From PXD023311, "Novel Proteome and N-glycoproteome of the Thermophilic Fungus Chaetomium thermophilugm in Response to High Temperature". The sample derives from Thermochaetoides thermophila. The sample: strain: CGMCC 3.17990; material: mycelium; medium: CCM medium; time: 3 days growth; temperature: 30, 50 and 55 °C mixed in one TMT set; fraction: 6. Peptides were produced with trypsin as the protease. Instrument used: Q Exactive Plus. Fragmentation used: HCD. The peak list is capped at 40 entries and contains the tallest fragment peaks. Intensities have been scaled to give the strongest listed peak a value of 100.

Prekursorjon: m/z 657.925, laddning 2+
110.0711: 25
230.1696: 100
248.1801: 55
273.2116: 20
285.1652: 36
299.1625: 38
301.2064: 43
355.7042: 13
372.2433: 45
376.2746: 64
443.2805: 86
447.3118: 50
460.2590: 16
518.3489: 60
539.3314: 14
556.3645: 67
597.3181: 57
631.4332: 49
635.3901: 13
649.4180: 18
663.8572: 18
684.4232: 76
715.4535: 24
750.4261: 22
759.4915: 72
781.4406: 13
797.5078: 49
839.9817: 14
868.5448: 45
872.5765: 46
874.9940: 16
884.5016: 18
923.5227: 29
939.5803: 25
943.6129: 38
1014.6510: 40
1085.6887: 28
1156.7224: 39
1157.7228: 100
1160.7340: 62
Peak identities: {"230.1696": "intact tag", "273.2116": "a1", "301.2064": "b1", "372.2433": "b2", "376.2746": "y1", "443.2805": "b3", "447.3118": "y2", "518.3489": "y3", "556.3645": "b4", "631.4332": "y4", "649.4180": "parent-NH3++", "684.4232": "b5", "759.4915": "y5", "797.5078": "b6", "868.5448": "b7", "872.5765": "y6", "939.5803": "b8", "943.6129": "y7", "1014.6510": "y8"}
Proposed peptide: (tmt)-AAAIQLAAK(tmt)
Confidence in the match: high, 99%
Could also be: n/a
PTMs: a TMT 6/10/11-plex tag on the N-terminus and a TMT 6/10/11-plex tag on K9
Molecular formula: C54[13C]8H109N13[15N]2O15
Matched intensity: 60%
Backbone bonds with an ion: 8 of 8
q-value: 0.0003
Organism: Chaetomium thermophilum
Residues whose order the peaks leave open: none